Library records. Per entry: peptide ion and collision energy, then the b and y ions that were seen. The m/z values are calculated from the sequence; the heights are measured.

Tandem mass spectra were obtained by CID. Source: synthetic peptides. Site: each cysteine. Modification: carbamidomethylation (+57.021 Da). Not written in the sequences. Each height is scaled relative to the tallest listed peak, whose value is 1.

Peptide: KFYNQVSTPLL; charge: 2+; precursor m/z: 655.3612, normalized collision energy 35
245.1860  0.041 y2+
342.2387  0.797 y3+
439.2340  0.041 b3+
443.2864  0.176 y4+
484.7455  0.014 b8++
530.3184  0.149 y5+
533.2719  0.176 b9++
553.2769  0.068 b4+
589.8138  0.771 b10++
629.3868  0.203 y6+
681.3355  0.108 b5+
757.4454  0.041 y7+
780.4039  0.365 b6+
867.4359  0.189 b7+
871.4883  0.068 y8+
968.4836  1.000 b8+
1034.5516  0.027 y9+
1065.5364  0.027 b9+
1178.6205  0.041 b10+

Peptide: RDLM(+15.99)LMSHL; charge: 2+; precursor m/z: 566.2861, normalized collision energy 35
269.1608  0.110 y2+
272.1353  0.050 b2+
356.1928  0.090 y3+
385.2194  0.020 b3+
388.6933  0.030 b6++
430.7221  0.020 y7++
487.2333  1.000 y4+
488.2355  0.050 y8++
500.7388  0.850 b8++
747.3528  0.020 y6+
776.3793  0.230 b6+
860.4368  0.040 y7+
863.4114  0.220 b7+
975.4638  0.020 y8+
1000.4703  0.020 b8+

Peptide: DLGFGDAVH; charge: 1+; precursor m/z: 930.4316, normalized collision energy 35
286.1397  0.080 b3+
326.1823  0.110 y3+
433.2082  0.020 b4+
441.2092  0.080 y4+
490.2296  0.130 b5+
498.2307  0.200 y5+
605.2566  0.100 b6+
645.2991  0.150 y6+
676.2937  0.530 b7+
702.3206  0.730 y7+
775.3621  1.000 b8+
815.4046  0.850 y8+

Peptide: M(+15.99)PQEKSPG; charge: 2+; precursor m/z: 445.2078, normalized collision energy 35
173.0921  1.000 y2+
245.0954  0.310 b2+
260.1241  0.286 y3+
315.6494  0.095 b5++
323.1638  0.214 y6++
371.6901  0.238 y7++
373.1540  0.286 b3+
388.2191  0.357 y4+
407.6918  0.333 b7++
502.1966  0.190 b4+
517.2617  0.381 y5+
630.2916  0.333 b5+
645.3203  0.310 y6+
717.3236  0.786 b6+
742.3730  0.119 y7+

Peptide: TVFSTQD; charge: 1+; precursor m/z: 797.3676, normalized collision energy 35
262.1034  0.070 y2+
348.1918  0.080 b3+
363.1510  0.170 y3+
435.2238  0.070 b4+
450.1831  0.200 y4+
536.2715  0.140 b5+
597.2515  1.000 y5+
664.3301  0.620 b6+

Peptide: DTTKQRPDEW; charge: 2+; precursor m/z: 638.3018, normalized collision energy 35
205.0972  0.050 y1+
217.0819  0.020 b2+
318.1296  0.010 b3+
334.1397  0.060 y2+
365.6957  0.020 b6++
414.2221  0.060 b7++
415.6932  0.010 y6++
446.2245  0.030 b4+
449.1667  0.020 y3+
471.7356  0.450 b8++
479.7407  0.340 y7++
530.2645  0.470 y8++
536.2569  0.400 b9++
546.2195  0.320 y4+
574.2831  0.130 b5+
580.7884  1.000 y9++
702.3206  0.430 y5+
730.3842  0.340 b6+
827.4370  0.070 b7+
830.3792  0.700 y6+
942.4639  0.390 b8+
958.4741  0.190 y7+
1059.5217  0.080 y8+
1071.5065  0.060 b9+

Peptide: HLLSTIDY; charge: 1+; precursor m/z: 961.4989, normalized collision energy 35
364.2343  0.120 b3+
451.2664  0.050 b4+
552.3140  0.160 b5+
665.3981  0.570 b6+
711.3560  0.140 y6+
780.4250  1.000 b7+
824.4400  0.040 y7+

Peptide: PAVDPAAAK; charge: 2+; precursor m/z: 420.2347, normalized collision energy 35
147.1128  0.040 y1+
169.0972  0.380 b2+
218.1499  0.030 y2+
268.1656  0.110 b3+
286.6556  0.010 y6++
289.1870  0.020 y3+
360.2242  0.020 y4+
371.7083  0.020 y8++
383.1925  0.800 b4+
457.2769  1.000 y5+
480.2453  0.020 b5+
551.2824  0.040 b6+
572.3038  0.370 y6+
622.3195  0.060 b7+
671.3723  0.940 y7+
693.3566  0.090 b8+
742.4094  0.350 y8+

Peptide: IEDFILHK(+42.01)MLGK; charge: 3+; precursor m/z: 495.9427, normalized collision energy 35
243.1339  0.090 b2+
358.1609  0.010 b3+
378.2153  0.020 y6++
434.7318  0.020 b7++
564.8336  0.070 y9++
618.3643  0.020 y5+
622.3470  1.000 y10++
686.8683  0.520 y11++
755.4233  0.020 y6+
868.5073  0.010 y7+

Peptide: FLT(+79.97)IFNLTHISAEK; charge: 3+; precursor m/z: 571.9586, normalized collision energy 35
261.1598  0.260 b2+
274.1579  0.010 y5++
276.1554  0.020 y2+
342.6874  0.140 y6++
347.1925  0.030 y3+
393.2112  0.130 y7++
434.2245  0.160 y4+
442.1738  0.300 b3+
449.7533  0.130 y8++
506.7747  0.150 y9++
547.3086  0.180 y5+
555.2578  0.210 b4+
580.3090  0.560 y10++
584.2836  0.040 b9++
636.8510  0.910 y11++
640.8256  0.030 b10++
684.3675  0.250 y6+
702.3262  0.050 b5+
719.8602  0.060 b12++
727.3580  1.000 y12++
784.3815  0.250 b13++
785.4152  0.240 y7+
816.3691  0.060 b6+
898.4993  0.070 y8+
929.4532  0.030 b7+
1012.5422  0.020 y9+
1030.5009  0.010 b8+
1159.6106  0.010 y10+

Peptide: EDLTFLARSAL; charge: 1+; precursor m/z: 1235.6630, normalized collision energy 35
719.3610  0.010 b6+
777.4617  0.010 y7+
878.5094  0.070 y8+
946.4993  0.060 b8+
991.5935  1.000 y9+
1033.5312  0.020 b9+
1104.5684  0.070 b10+
1106.6205  0.090 y10+